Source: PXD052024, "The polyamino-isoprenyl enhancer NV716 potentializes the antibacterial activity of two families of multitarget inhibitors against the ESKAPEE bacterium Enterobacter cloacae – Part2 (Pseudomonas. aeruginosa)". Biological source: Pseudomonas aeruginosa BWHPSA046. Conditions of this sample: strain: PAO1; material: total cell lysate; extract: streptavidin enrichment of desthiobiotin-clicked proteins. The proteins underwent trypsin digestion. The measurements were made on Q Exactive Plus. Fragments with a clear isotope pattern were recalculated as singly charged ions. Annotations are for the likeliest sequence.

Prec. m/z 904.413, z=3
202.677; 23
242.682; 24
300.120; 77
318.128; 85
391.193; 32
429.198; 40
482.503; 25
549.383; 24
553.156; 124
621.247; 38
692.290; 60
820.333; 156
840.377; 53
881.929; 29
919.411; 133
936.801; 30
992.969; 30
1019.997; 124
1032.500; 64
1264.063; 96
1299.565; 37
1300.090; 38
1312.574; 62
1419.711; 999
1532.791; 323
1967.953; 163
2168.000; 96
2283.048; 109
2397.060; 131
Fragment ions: y3 +TDR = 391.193; y5 +DD = 621.247; y6 +A = 692.290; y7 +Q = 820.333; y8 +V = 919.411; y9 +L = 1032.500; y18 = 1967.953; y19^2+ +A = 1019.997; y20 +E = 2168.000; y21 +D = 2283.048; y23^2+ +ED = 1264.063; y24^2+ +A = 1299.565; b4 = 429.198; b12 = 1312.574; b16^2+ = 840.377
Best candidate: LAEDDEAGERPEPAQALVQADDTDR 0.99
PTMs: none
Formula: C110H175N33O47
Intensity explained: 39%
Backbone bonds with an ion: 13 of 24
Residues the ladder does not order: E3-D4, G8-E12, P13-A16, T23-R25